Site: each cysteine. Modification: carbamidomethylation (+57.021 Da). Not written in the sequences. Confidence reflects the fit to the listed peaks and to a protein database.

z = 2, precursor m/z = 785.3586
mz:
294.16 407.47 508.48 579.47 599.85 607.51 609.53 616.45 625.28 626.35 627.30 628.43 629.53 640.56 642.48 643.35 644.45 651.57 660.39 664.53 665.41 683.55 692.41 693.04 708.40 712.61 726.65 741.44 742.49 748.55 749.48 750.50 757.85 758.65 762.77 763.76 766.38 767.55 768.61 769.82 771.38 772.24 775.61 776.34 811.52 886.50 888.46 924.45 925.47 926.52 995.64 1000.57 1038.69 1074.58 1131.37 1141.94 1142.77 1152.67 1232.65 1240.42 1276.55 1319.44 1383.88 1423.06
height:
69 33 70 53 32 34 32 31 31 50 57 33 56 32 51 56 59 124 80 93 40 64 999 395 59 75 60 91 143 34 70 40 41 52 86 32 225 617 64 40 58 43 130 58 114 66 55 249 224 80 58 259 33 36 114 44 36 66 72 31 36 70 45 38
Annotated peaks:
294.16	y2
407.47	y3
508.48	y4
579.47	y5
726.65	y6
886.50	y7
1000.57	y8
1131.37	y9
1232.65	y10
660.39	y11++
1276.55	b11
708.40	y6-H2O
651.57	y11-H2O++
Plausible peptides:
  YSSTMNCFATIFK (prob. 0.99)
Modified residues: only the fixed ones; Precursor mass error: +1.5 ppm; Matched intensity: 17%; Backbone bonds with an ion: 10 of 12; Species: Saccharomyces cerevisiae; Precursor neutral mass: 1568.703 Da

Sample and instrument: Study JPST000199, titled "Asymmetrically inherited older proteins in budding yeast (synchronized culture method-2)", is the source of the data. The biological source of the sample is Saccharomyces cerevisiae. The peptides result from digestion with trypsin. What were the spectra measured on? LTQ Orbitrap. Fragment m/z values are accurate only to about 0.5.